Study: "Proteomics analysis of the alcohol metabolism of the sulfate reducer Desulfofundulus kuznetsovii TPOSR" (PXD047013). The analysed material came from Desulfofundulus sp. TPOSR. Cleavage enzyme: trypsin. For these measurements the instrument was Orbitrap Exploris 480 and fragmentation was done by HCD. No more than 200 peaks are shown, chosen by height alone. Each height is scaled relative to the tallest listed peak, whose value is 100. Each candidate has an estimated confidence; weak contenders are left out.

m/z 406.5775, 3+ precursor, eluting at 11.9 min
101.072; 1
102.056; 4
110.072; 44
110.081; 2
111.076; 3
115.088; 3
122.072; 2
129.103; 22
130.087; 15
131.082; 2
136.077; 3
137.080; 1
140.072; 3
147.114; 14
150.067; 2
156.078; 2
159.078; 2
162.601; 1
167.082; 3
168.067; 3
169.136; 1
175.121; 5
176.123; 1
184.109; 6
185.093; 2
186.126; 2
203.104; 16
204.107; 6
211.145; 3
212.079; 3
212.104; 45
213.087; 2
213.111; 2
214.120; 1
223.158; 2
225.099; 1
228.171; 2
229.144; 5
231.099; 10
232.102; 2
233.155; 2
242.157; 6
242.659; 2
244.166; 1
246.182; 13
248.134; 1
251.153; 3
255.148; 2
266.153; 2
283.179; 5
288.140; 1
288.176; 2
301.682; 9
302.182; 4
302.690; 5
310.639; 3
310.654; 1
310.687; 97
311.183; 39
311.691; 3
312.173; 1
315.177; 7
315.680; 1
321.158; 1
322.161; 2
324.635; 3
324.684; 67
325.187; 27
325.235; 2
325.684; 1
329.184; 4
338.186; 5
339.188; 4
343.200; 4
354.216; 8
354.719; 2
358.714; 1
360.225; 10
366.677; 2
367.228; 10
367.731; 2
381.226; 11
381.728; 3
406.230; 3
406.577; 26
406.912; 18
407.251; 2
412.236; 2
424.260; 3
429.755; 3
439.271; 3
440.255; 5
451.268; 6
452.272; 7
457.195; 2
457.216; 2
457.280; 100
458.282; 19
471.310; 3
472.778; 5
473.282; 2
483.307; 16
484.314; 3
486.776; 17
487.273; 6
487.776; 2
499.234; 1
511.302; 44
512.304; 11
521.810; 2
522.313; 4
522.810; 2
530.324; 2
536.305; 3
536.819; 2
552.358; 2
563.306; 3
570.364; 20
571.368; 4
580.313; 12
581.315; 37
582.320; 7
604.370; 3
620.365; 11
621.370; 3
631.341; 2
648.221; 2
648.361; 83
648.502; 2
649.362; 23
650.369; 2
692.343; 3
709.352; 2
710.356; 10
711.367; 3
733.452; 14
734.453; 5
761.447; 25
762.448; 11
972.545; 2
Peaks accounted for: 110.072 H immonium, 111.076 H immonium isotope, 129.103 y1-H2O, 130.087 y1-NH3, 131.082 a2, 147.114 y1, 159.078 b2, 184.109 PN-CO internal, 186.126 NV-CO internal, 211.145 IP internal, 212.104 PN internal, 214.120 NV internal, 223.158 HI-CO internal, 228.171 y2-H2O, 229.144 y4++, 246.182 y2, 251.153 HI internal, 315.177 b3, 324.684 b6++, 325.187 IPN internal, 343.200 y3-NH3, 354.216 y6++, 354.719 y6++ isotope, 360.225 y3, 381.226 b7++, 381.728 b7++ isotope, 406.577 p+++, 406.912 p+++ isotope, 407.251 p+++ 2nd isotope, 412.236 b4, 424.260 IPNV internal, 429.755 b8++, 439.271 y4-H2O, 440.255 y4-NH3, 452.272 y8++, 457.280 y4, 458.282 y4 isotope, 483.307 a5, 484.314 a5 isotope, 486.776 b9++, 487.273 b9++ isotope, 487.776 b9++ 2nd isotope, 511.302 b5, 512.304 b5 isotope, 521.810 y9-NH3++, 530.324 y9++, 536.305 b10++, 570.364 y5, 571.368 y5 isotope, 620.365 a6, 621.370 a6 isotope, 631.341 b6-NH3, 648.361 b6, 649.362 b6 isotope, 650.369 b6 2nd isotope, 733.452 a7, 734.453 a7 isotope, 761.447 b7, 762.448 b7 isotope, 972.545 b9
Assignment: GTRPVHIPNVK
Certainty: 99%
Theoretical neutral mass: 1216.7040 Da; Precursor error: +5.4 ppm; Matched intensity: 66%; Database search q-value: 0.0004; Residues the ladder does not order: G1-T2